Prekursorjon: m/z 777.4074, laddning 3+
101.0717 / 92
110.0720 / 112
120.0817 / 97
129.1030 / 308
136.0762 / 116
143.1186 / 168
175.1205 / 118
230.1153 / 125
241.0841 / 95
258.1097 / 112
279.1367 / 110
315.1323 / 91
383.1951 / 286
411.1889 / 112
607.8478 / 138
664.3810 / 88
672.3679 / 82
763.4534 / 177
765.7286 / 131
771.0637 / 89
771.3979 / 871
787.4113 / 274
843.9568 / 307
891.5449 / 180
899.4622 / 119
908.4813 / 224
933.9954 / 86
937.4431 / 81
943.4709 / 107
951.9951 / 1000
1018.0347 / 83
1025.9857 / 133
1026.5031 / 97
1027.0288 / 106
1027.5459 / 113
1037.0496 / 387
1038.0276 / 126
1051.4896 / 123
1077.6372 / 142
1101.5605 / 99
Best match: QEGISELTEEHWKVVNYLR
Confidence in the match: probable
Mods: none
Mass error: +12.9 ppm
Bonds covered: 14 of 18
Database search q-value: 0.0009
Protein match: tRNA 2-thiouridine synthesizing protein E (SAMN02745219_00880, A0A1M6DA88)
Observed mass: 2329.200 Da
Peptide ends: one end was not made by the enzyme
Order not shown by the fragments: T8-E9, V15-L18
Assigned peaks:
- 175.1205: y1
- 664.3810: y5
- 763.4534: y6
- 891.5449: y7
- 1077.6372: y8
- 607.8478: y9²⁺
- 672.3679: y10²⁺
- 787.4113: y12²⁺
- 843.9568: y13²⁺
- 908.4813: y14²⁺
- 951.9951: y15²⁺
- 1037.0496: y17²⁺
- 1101.5605: y18²⁺
- 258.1097: b2
- 315.1323: b3
- 241.0841: b2-NH3
- 411.1889: b4-NH3
- 101.0717: a1
- 230.1153: a2
- 771.3979: prec-H2O³⁺
- 110.0720: H immonium
- 136.0762: Y immonium

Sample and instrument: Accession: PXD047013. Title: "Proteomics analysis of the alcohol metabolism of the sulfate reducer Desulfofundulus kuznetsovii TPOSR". Sampled organism(s): Desulfofundulus sp. TPOSR. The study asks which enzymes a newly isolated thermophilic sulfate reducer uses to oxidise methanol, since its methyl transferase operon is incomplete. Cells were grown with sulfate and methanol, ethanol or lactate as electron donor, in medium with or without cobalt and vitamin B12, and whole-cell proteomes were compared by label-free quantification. Recorded for this sample: strain: TPOSR (DSM 110707); genome: GCF_011393055.1; material: cells; treatment: methanol (20 mM) as electron donor; time: mid-exponential phase. The enzyme used for digestion was trypsin. Acquisition: HCD on Orbitrap Exploris 480.